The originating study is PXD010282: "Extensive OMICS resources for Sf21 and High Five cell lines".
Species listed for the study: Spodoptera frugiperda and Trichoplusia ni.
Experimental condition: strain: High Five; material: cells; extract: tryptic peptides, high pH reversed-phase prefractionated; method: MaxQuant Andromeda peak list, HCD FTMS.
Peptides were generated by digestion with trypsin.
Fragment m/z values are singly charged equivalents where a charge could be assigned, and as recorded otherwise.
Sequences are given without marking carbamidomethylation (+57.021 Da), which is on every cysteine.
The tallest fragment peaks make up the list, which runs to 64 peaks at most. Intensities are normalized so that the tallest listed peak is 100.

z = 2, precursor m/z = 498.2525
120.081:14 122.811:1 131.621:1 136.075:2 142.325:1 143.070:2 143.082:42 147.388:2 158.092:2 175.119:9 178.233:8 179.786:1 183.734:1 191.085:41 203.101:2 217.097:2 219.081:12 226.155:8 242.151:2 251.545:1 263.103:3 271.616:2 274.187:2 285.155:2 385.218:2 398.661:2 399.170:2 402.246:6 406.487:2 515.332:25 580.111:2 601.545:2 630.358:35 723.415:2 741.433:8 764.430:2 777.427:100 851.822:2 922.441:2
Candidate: SMFDLQVR
Conf.: secure, 99%
Close rivals: n/a
Calculated mass: 994.4906 Da; Mass error: -0.2 ppm; Precursor neutral mass: 994.490 Da; Peptide ends: one end was not made by the enzyme
Peak assignments:
120.081 14 imm. F
122.811 1 n/a
131.621 1 n/a
136.075 2 n/a
142.325 1 n/a
143.070 2 n/a
143.082 42 n/a
147.388 2 n/a
158.092 2 y1-NH3
175.119 9 y1
178.233 8 n/a
179.786 1 n/a
183.734 1 n/a
191.085 41 a2
203.101 2 n/a
217.097 2 n/a
219.081 12 b2
226.155 8 n/a
242.151 2 internal-LQ
251.545 1 n/a
263.103 3 internal-FD
271.616 2 n/a
274.187 2 y2
285.155 2 n/a
385.218 2 y3-NH3
398.661 2 n/a
399.170 2 n/a
402.246 6 y3
406.487 2 n/a
515.332 25 y4
580.111 2 n/a
601.545 2 n/a
630.358 35 y5
723.415 2 n/a
741.433 8 n/a
764.430 2 n/a
777.427 100 y6
851.822 2 n/a
922.441 2 n/a